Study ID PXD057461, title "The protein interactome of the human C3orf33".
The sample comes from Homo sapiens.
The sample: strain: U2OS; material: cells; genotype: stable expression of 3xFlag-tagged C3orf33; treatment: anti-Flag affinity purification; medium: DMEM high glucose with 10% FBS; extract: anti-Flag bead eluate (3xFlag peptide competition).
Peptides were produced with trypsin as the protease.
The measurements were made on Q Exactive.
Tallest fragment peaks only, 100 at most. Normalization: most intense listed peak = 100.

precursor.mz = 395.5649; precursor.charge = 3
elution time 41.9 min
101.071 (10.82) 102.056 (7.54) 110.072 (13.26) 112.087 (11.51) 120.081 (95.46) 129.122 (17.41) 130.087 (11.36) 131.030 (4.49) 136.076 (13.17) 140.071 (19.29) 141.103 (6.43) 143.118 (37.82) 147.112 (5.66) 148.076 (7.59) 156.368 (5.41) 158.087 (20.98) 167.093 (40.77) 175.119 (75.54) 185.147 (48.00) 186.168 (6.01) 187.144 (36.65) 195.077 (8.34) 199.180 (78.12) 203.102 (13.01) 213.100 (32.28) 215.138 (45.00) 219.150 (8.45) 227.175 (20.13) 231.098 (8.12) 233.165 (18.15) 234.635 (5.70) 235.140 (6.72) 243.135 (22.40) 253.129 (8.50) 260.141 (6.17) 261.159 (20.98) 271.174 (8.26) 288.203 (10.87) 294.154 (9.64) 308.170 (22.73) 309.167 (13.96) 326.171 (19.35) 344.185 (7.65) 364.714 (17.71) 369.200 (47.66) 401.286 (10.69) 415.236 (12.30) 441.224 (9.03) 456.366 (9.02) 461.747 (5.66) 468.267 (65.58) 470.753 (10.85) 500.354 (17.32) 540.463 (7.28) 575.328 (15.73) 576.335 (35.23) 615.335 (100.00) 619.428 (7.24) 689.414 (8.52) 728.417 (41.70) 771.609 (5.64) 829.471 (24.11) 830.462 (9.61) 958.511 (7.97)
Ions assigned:
  175.12 y1 +R
  369.20 y2 +H[+57.0215]
  468.27 y3 +V
  234.64 y3++
  615.34 y4 +F
  308.17 y4++
  728.42 y5 +L
  364.71 y5++
  829.47 y6 +T
  415.24 y6++
  958.51 y7 +E
  227.18 b2 +LL
  470.75 y7-H2O++
  199.18 a2
  187.14 int TL-CO
  203.10 int ET-CO
  215.14 int TL
  231.10 int ET
  233.17 int LF-CO
  243.14 int LE
  261.16 int LF
  294.15 int VH[+57.0215]
  441.22 int FVH[+57.0215]
  102.06 imm. E
  110.07 imm. H
  112.09 imm. R-NH3
  120.08 imm. F
Possible identities:
1) LLETLFVH[+57.0215]R [good]
Molecular formula: C55H89N15O14 | Calculated mass: 1183.6713 Da | Cleavages seen: 7 of 8 | Source protein: Very-long-chain enoyl-CoA reductase (TECR, Q9NZ01) | Protein positions: 142-150 | Species: Homo sapiens | Residues the ladder does not order: none